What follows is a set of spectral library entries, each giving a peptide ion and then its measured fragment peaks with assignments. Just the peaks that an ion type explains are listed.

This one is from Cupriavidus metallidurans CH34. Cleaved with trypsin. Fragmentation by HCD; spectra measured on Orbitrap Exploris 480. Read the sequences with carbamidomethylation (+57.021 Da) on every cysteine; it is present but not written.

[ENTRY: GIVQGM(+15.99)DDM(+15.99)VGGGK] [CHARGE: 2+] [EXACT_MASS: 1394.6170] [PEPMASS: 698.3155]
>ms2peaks
- [147.11,12] y1
- [171.11,85] b2
- [204.13,16] y2
- [243.14,23] y3-18
- [244.13,8] y3-17
- [261.15,30] y3
- [270.18,29] b3
- [318.18,94] y4
- [417.24,27] y5
- [500.28,12] y6-64
- [554.72,27] y11-18^2
- [563.74,23] y11^2
- [564.28,22] y6
- [679.31,24] y7
- [730.33,10] y8-64
- [794.34,20] y8
- [877.38,9] y9-64
- [934.39,100] y10-64
- [998.39,72] y10
- [1062.45,21] y11-64
- [1109.42,14] y11-17
- [1126.45,14] y11
How sure: confident

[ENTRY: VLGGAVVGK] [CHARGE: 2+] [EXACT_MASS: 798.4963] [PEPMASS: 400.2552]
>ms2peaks
- [84.08,2] imm. K-17
- [86.10,91] imm. L/I
- [101.11,1] imm. K
- [129.07,2] GA internal
- [129.10,7] y1-18
- [130.09,2] y1-17
- [143.12,4] LG-28 internal
- [147.11,6] y1
- [171.11,4] LG internal
- [171.15,2] VV-28 internal
- [185.16,100] a2
- [186.09,13] GGA internal
- [186.12,5] y2-18
- [187.11,2] y2-17
- [199.14,2] VV internal
- [204.13,31] y2
- [213.16,19] b2
- [228.14,4] LGG internal
- [285.16,51] GGAV internal
- [299.17,4] LGGA internal
- [303.20,42] y3
- [370.25,4] a5
- [398.24,8] b5
- [402.27,6] y4
- [473.31,2] y5
- [497.30,2] b6
- [530.33,8] y6
- [587.35,71] y7
- [700.43,19] y8
How sure: confident